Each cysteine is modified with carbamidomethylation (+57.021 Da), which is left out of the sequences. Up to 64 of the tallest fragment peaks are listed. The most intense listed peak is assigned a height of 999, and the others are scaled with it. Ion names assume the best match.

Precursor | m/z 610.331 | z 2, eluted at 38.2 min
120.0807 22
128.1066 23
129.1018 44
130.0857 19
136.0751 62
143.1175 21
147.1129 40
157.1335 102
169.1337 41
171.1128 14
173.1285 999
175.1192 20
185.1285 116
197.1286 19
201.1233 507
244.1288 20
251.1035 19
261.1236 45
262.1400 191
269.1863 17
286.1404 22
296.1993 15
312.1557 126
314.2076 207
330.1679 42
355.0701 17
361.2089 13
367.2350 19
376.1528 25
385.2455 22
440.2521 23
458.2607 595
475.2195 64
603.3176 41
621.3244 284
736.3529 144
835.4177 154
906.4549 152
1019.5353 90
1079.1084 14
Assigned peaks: 147.1129 is y1, 262.1400 is y2, 361.2089 is y3, 458.2607 is y4, 621.3244 is y5, 736.3529 is y6, 835.4177 is y7, 906.4549 is y8, 1019.5353 is y9, 201.1233 is b2, 314.2076 is b3, 385.2455 is b4, 129.1018 is y1-H2O, 130.0857 is y1-NH3, 244.1288 is y2-H2O, 440.2521 is y4-H2O, 603.3176 is y5-H2O, 296.1993 is b3-H2O, 367.2350 is b4-H2O, 173.1285 is a2, 143.1175 is int AV-CO, 157.1335 is int LA-CO, 169.1337 is int PV-CO, 171.1128 is int AV, 185.1285 is int LA, 197.1286 is int PV, 261.1236 is int YP, 286.1404 is int AVD, 312.1557 is int PVD, 376.1528 is int DYP, 475.2195 is int VDYP, 136.0751 is immonium Y
Sequence: SILAVDYPVDK, 99%
Mods: none | Calculated monoisotopic mass: 1218.6496 Da | Share of listed intensity explained: 96% | Backbone bonds with an ion: 9 of 10 | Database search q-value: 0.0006 | Measured neutral mass: 1218.647 Da | Order not fixed by the main ion series: S1-I2

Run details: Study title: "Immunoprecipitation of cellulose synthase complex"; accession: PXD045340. Species of origin: Arabidopsis thaliana. Experimental condition: material: seedlings; genotype: expressing LTi6b-GFP; treatment: control bait LTi6b-GFP; time: 10 days old; extract: GFP-Trap immunoprecipitation, on-bead trypsin digest. Protease for the digest: trypsin. Precursors were fragmented using HCD; instrument: Q Exactive.